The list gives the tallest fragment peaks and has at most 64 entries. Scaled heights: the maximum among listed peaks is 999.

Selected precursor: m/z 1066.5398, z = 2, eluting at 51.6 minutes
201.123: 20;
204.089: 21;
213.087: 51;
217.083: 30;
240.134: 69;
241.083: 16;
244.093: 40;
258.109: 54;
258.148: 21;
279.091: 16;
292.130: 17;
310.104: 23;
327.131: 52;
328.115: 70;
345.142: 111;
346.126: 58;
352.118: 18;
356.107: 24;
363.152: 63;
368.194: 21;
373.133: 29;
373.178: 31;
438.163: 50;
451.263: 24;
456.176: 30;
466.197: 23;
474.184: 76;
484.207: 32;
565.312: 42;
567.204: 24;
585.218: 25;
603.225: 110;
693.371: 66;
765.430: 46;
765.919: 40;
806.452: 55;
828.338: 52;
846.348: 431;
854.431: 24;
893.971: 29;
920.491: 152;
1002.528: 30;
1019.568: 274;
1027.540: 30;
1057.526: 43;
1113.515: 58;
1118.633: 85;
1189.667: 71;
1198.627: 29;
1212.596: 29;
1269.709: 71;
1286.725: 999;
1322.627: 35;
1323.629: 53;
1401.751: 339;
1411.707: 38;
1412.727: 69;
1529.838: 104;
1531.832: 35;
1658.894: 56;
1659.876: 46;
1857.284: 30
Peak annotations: y3 +YLR 451.263, y4 +N 565.312, y5 +Q 693.371, y6 +L 806.452, y7 +N 920.491, y8 +V 1019.568, y9 +V 1118.633, y10 +A 1189.667, y11 +P 1286.725, y12 +D 1401.751, y13 +K 1529.838, y13(2+) 765.430, y14 +E 1658.894, y15(2+) +Q 893.971, b3 +[+42.0106]-STD 346.126, b4 +Q 474.184, b5 +E 603.225, b7 +KD 846.348, b10 +PAV 1113.515, b11 +V 1212.596, y8-NH3 1002.528, y11-NH3 1269.709, b2-H2O 213.087, b3-H2O 328.115, b4-H2O 456.176, b5-H2O 585.218, b7-H2O 828.338, precursor-H2O(2+) 1057.526, internal TD 217.083, internal DQ 244.093, internal QE 258.109, internal TDQ-H2O 327.131, internal TDQ 345.142, internal DQE 373.133
Candidate: [+42.0106]-STDQEKDPAVVNLQNYLR [99%]
Molecular formula: C91H146N26O33
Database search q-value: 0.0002
Source protein: N-acyl-aliphatic-L-amino acid amidohydrolase (LOC113517147, A0ABM3MVU0)
Residues: 2-19
Order not shown by the fragments: S1-D3, Y16-R18

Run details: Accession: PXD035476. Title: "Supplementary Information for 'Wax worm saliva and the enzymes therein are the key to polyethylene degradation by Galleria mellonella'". Derived from Galleria mellonella. Cleavage enzyme: trypsin. Instrument for these spectra: Q Exactive HF.